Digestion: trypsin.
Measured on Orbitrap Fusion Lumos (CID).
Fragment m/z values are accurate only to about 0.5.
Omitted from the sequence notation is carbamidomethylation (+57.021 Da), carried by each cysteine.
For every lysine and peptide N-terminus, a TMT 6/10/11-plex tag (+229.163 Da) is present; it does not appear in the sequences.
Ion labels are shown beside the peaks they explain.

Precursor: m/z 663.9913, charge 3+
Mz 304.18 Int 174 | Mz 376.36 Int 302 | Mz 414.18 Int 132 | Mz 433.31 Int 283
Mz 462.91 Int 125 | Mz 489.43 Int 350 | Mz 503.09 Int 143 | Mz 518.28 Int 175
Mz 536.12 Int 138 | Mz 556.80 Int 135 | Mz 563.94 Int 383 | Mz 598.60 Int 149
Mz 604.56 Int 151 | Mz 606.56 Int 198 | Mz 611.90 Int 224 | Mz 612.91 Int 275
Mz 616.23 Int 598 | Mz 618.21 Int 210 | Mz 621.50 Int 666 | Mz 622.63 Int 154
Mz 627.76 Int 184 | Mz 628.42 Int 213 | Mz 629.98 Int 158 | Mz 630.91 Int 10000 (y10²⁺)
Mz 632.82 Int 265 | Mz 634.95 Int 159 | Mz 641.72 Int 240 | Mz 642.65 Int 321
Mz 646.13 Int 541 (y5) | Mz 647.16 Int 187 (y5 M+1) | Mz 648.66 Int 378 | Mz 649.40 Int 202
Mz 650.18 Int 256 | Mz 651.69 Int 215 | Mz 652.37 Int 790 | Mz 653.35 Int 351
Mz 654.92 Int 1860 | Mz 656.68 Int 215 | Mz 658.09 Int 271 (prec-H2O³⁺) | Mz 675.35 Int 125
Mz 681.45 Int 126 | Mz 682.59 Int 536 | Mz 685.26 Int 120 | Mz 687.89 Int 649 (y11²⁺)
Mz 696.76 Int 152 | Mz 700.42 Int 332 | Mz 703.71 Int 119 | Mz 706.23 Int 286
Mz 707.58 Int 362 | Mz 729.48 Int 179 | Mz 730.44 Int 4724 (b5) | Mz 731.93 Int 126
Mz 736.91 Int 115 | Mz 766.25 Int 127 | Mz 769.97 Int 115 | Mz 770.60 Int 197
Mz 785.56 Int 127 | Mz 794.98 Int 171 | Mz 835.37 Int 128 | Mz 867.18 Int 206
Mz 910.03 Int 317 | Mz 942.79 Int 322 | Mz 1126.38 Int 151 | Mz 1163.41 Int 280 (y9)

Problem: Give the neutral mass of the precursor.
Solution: First m/z − 1.00728, then × 3: 1988.952 Da.

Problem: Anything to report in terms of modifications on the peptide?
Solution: Yes. The peptide carries the following: oxidation on M8.

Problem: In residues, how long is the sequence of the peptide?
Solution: Peptide length = 15 residues.

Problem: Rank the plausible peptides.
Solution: DASINPPM(ox)CLQDVER
Assignment confidence: high, 99%